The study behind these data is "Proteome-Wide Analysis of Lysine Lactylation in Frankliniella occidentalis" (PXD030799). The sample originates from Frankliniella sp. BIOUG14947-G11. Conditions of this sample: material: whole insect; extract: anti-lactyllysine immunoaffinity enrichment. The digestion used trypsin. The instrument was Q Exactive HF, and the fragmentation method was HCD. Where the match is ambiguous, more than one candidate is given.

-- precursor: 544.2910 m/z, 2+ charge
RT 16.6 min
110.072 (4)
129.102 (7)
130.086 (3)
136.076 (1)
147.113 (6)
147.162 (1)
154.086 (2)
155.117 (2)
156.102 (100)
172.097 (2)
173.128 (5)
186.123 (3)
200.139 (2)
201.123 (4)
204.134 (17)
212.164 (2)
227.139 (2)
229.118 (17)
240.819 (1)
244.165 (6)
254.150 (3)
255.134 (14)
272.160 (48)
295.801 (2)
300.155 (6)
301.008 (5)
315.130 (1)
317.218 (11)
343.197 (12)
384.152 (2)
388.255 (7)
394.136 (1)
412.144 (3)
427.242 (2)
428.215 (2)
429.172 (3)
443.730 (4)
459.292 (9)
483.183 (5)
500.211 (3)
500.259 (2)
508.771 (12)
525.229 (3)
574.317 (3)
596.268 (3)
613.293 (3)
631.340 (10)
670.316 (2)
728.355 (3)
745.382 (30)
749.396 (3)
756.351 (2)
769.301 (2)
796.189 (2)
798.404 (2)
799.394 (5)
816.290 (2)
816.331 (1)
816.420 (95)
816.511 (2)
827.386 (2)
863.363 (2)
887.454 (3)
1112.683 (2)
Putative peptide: AK[Lactyl]ANGDAALGK (strong)
Mods: lactylation on K2; Formula: C45H78N14O17; Calculated mass: 1086.5669 Da; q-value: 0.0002; From protein: Fructose-bisphosphate aldolase (LOC113208513, A0A6J1SS56); Observed mass: 1086.567 Da; Order not shown by the fragments: none
Fragment assignments:
110.072 (4) "n/a"
129.102 (7) "y1-H2O"
130.086 (3) "y1-NH3"
136.076 (1) "n/a"
147.113 (6) "y1"
147.162 (1) "n/a"
154.086 (2) "n/a"
155.117 (2) "n/a"
156.102 (100) "n/a"
172.097 (2) "n/a"
173.128 (5) "n/a"
186.123 (3) "y2-H2O"
200.139 (2) "n/a"
201.123 (4) "n/a"
204.134 (17) "y2"
212.164 (2) "n/a"
227.139 (2) "n/a"
229.118 (17) "n/a"
240.819 (1) "n/a"
244.165 (6) "a2"
254.150 (3) "b2-H2O"
255.134 (14) "b2-NH3"
272.160 (48) "b2"
295.801 (2) "n/a"
300.155 (6) "n/a"
301.008 (5) "n/a"
315.130 (1) "internal-GDAA"
317.218 (11) "y3"
343.197 (12) "b3"
384.152 (2) "n/a"
388.255 (7) "y4"
394.136 (1) "n/a"
412.144 (3) "n/a"
427.242 (2) "n/a"
428.215 (2) "n/a"
429.172 (3) "n/a"
443.730 (4) "n/a"
459.292 (9) "y5"
483.183 (5) "n/a"
500.211 (3) "n/a"
500.259 (2) "y10-NH3²⁺"
508.771 (12) "y10²⁺"
525.229 (3) "n/a"
574.317 (3) "y6"
596.268 (3) "n/a"
613.293 (3) "n/a"
631.340 (10) "y7"
670.316 (2) "n/a"
728.355 (3) "y8-NH3"
745.382 (30) "y8"
749.396 (3) "n/a"
756.351 (2) "n/a"
769.301 (2) "n/a"
796.189 (2) "n/a"
798.404 (2) "y9-H2O"
799.394 (5) "y9-NH3"
816.290 (2) "n/a"
816.331 (1) "n/a"
816.420 (95) "y9"
816.511 (2) "n/a"
827.386 (2) "n/a"
863.363 (2) "n/a"
887.454 (3) "n/a"
1112.683 (2) "n/a"